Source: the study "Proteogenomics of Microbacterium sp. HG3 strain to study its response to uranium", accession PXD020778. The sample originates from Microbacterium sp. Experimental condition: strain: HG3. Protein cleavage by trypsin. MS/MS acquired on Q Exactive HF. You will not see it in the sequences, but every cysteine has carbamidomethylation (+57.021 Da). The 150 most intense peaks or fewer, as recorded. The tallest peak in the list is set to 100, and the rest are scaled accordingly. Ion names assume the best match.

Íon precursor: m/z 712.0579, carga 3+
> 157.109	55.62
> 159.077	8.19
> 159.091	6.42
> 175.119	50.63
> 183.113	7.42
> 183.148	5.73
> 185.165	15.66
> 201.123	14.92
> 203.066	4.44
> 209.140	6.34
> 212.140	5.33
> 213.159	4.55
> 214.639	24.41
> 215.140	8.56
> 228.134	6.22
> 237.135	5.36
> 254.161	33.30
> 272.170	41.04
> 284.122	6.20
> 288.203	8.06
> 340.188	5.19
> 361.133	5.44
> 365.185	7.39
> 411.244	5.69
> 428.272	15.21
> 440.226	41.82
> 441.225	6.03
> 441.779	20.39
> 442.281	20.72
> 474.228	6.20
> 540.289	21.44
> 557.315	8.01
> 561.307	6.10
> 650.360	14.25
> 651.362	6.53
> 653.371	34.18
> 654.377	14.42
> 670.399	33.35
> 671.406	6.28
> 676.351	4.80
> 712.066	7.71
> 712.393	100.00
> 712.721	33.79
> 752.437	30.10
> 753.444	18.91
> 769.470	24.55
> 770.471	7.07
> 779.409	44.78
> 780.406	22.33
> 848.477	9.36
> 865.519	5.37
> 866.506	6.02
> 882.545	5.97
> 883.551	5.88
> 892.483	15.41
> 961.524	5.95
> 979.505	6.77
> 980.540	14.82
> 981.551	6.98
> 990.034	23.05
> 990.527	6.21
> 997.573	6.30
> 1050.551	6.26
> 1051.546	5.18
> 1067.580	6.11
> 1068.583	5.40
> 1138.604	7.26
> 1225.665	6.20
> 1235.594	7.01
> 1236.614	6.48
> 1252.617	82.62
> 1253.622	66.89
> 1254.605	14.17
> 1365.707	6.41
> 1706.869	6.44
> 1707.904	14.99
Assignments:
y1-H2O	157.109
internal SA	159.077
y1	175.119
internal LS-H2O	183.113
internal IV-CO	185.165
internal LS	201.123
internal SD	203.066
internal IV	213.159
y3++	214.639
y3++ 13C	215.140
b2-NH3	237.135
b2	254.161
y2	272.170
internal PGE	284.122
internal EPL	340.188
internal SASD	361.133
y3-NH3	411.244
y3	428.272
b4	440.226
b4 13C	441.225
y7++	441.779
y7++ 13C	442.281
y4-NH3	540.289
y4	557.315
b6	650.360
b6 13C	651.362
y5-NH3	653.371
y5-NH3 13C	654.377
y5	670.399
y5 13C	671.406
y6-NH3	752.437
y6-NH3 13C	753.444
y6	769.470
y6 13C	770.471
b7	779.409
b7 13C	780.406
y7-NH3	865.519
y7	882.545
y7 13C	883.551
b8	892.483
b9-H2O	961.524
b9	979.505
b18++	980.540
y8	997.573
b10	1050.551
b10 13C	1051.546
y9-NH3	1067.580
y9-NH3 13C	1068.583
y10-NH3	1138.604
y11-NH3	1225.665
b12-NH3	1235.594
b12	1252.617
b12 13C	1253.622
b13	1365.707
b16	1706.869
Best hit: RPGEPLELSASDIVLERPR, probability 99%
PTMs: none
Theoretical neutral mass: 2133.1542 Da
Protein: Arginine--tRNA ligase (argS, A0AAD3X4N5)
Precursor neutral mass: 2133.152 Da